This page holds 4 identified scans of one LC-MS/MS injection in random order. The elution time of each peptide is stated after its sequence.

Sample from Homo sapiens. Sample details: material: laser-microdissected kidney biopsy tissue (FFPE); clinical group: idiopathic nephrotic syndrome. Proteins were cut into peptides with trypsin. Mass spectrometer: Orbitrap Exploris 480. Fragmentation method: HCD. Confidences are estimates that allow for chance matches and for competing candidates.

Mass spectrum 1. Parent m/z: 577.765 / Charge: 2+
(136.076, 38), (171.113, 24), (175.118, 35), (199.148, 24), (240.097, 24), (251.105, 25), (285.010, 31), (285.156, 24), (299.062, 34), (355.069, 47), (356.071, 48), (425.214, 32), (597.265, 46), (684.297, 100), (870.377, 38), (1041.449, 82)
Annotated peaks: y1 +R 175.118 | y3 +YS 425.214 | y5 +GD 597.265 | y6 +S 684.297 | y7 +W 870.377 | y9 +GN 1041.449 | b2 +IG 171.113 | b3 +N 285.156 | int YS 251.105 | imm. Y 136.076
ID: IGNWSGDYSR (prob. 0.99)
Retention time: 40.7 min

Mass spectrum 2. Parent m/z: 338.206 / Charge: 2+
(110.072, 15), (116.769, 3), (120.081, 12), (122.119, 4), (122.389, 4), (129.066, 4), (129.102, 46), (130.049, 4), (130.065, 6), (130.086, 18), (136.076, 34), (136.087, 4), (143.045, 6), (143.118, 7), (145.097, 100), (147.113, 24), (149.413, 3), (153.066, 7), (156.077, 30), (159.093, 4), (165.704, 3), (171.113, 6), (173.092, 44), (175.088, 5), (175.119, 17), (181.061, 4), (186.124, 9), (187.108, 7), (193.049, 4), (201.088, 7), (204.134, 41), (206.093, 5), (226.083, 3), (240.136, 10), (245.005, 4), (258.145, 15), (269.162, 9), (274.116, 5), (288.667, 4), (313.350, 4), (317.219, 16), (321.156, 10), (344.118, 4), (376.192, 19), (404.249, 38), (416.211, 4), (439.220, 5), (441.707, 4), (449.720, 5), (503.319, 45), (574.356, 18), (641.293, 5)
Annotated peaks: y1 +K 147.113 | y2 +G 204.134 | y3 +L 317.219 | y4 +S 404.249 | y5 +V 503.319 | y6 +A 574.356 | b2 +TA 173.092 | y1-H2O 129.102 | y1-NH3 130.086 | y2-H2O 186.124 | y2-NH3 187.108 | a2 145.097 | int AV-CO 143.118 | int AV 171.113 | int AVS-H2O 240.136 | int AVS 258.145
ID: TAVSLGK (prob. 0.99)
Retention time: 24.0 min

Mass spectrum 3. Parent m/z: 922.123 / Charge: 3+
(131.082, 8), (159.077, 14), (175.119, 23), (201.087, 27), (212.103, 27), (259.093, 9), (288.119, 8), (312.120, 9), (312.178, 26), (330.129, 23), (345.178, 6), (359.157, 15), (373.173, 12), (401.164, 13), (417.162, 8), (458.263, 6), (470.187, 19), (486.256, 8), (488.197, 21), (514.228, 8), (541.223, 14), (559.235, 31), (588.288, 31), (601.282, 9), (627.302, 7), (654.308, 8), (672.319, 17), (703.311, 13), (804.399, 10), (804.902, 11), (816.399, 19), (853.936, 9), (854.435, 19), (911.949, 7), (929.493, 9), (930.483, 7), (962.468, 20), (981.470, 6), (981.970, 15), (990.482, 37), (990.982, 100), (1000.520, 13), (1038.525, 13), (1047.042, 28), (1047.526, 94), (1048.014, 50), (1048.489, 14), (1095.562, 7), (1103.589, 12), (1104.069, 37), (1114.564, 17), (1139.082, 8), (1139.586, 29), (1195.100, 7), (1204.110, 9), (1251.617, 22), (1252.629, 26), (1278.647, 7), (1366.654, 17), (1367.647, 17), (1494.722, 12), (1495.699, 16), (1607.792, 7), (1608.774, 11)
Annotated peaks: y1 +R 175.119 | y2 +H 312.178 | y4 +FE 588.288 | y5 +D 703.311 | y6 +L 816.399 | y7 +I 929.493 | y8 +A 1000.520 | y9 +N 1114.564 | y10 +H 1251.617 | y11 +D 1366.654 | y12 +Q 1494.722 | y13 +L 1607.792 | y13 2+ 804.399 | y14 2+ +V 853.936 | y17 2+ +GTD 990.482 | y20 2+ +AII 1139.082 | b2 +AS 159.077 | b4 +AE 359.157 | b5 +E 488.197 | b6 +A 559.235 | b7 +I 672.319 | y17-H2O 2+ 981.470 | y17-NH3 2+ 981.970 | y21-NH3 2+ 1195.100 | b3-H2O 212.103 | b5-H2O 470.187 | b6-H2O 541.223 | b7-H2O 654.308 | b13-H2O 1252.629 | a2 131.082 | int AE 201.087 | int EE 259.093 | int SAE 288.119 | int AEE-H2O 312.120 | int AEE 330.129 | int GTDV 373.173 | int AEEA 401.164 | int SAEE 417.162 | y13 2+ M+1 804.902 | y14 2+ M+1 854.435 | y11 M+1 1367.647
ID: ASAEEAIIGTDVLQDHNAILDFEHR (prob. 0.99)
Retention time: 73.5 min

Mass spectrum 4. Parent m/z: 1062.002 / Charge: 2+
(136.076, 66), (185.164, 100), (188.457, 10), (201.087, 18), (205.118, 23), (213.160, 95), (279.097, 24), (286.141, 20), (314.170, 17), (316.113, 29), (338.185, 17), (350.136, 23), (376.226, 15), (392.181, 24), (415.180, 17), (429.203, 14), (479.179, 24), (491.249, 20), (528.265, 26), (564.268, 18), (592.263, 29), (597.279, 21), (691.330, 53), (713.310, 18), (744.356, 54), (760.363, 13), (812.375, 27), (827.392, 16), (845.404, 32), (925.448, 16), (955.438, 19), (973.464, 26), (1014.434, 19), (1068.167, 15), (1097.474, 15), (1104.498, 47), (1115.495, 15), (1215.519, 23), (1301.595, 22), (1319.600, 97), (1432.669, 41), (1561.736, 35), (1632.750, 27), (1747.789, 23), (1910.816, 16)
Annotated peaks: y2 +SV 205.118 | y7 744.356 | y8 +T 845.404 | y9 +Q 973.464 | y10 +M 1104.498 | y12 +SQ 1319.600 | y13 +L 1432.669 | y14 +E 1561.736 | y15 +A 1632.750 | y16 +D 1747.789 | y17 +Y 1910.816 | b2 +VL 213.160 | b3 +Y 376.226 | b4 +D 491.249 | b6 +AE 691.330 | y8-H2O 827.392 | y9-H2O 955.438 | y11-NH3 1215.519 | y12-H2O 1301.595 | a2 185.164 | int AE 201.087 | int YD 279.097 | int AEL 314.170 | int DAE 316.113 | int THV 338.185 | int YDA 350.136 | int LYD 392.181 | int YDAE 479.179 | imm. Y 136.076
ID: VLYDAELSQMQTHVSDTSV (prob. 0.99)
Retention time: 70.8 min